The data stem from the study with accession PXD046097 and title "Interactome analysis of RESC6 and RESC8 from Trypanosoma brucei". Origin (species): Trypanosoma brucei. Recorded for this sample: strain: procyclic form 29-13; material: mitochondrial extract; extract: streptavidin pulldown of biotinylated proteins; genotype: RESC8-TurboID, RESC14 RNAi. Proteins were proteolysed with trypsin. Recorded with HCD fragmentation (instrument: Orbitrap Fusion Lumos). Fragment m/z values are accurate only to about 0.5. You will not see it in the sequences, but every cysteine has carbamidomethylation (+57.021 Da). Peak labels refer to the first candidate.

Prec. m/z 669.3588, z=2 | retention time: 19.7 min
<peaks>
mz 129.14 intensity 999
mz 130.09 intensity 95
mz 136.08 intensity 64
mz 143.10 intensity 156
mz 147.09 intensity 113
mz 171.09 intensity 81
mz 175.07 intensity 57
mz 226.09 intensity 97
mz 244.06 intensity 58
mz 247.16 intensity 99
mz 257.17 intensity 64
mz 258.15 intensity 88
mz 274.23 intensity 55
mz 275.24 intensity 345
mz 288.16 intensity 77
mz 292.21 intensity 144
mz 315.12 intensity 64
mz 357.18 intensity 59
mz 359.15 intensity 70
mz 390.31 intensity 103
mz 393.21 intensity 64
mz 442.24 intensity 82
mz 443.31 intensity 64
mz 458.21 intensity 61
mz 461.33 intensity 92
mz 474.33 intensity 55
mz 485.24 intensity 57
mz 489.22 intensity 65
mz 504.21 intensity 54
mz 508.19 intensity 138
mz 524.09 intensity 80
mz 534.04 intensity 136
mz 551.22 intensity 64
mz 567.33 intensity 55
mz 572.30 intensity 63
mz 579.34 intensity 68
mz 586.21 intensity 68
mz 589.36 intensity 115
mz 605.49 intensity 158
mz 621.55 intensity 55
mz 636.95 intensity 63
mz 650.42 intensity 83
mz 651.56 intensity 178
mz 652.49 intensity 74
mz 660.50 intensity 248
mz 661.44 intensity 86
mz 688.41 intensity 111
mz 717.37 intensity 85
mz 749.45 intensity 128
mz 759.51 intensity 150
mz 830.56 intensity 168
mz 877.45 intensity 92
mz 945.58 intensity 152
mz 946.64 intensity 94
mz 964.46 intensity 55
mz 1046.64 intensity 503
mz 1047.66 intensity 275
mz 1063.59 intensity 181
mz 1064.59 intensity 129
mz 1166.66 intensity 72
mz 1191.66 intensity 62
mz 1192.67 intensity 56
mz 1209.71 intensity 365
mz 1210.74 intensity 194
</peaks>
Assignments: 129.14 = y1-H2O | 136.08 = Y immonium | 147.09 = y1 | 257.17 = y2-H2O | 274.23 = b2-H2O | 275.24 = y2 | 292.21 = b2 | 390.31 = y3 | 393.21 = b3 | 461.33 = y4 | 508.19 = b4 | 524.09 = y10 2+ | 572.30 = y5-NH3 | 579.34 = b5 | 589.36 = y5 | 605.49 = y11 2+ | 650.42 = b6 | 660.50 = parent-H2O 2+ | 688.41 = y6 | 749.45 = b7 | 759.51 = y7 | 830.56 = y8 | 877.45 = b8 | 945.58 = y9 | 946.64 = y9 isotope | 1046.64 = y10 | 1047.66 = y10 isotope | 1063.59 = b10 | 1064.59 = b10 isotope | 1209.71 = y11 | 1210.74 = y11 isotope
Possible sequences: {"KYTDAAVQADKK": "99%"}
Modifications: none
Elemental formula: C58H96N16O20
Calculated monoisotopic mass: 1336.6987 Da
Error: +3.3 ppm
Cleavages seen: 11 of 11
Organism: Trypanosoma brucei
Residues whose order the peaks leave open: none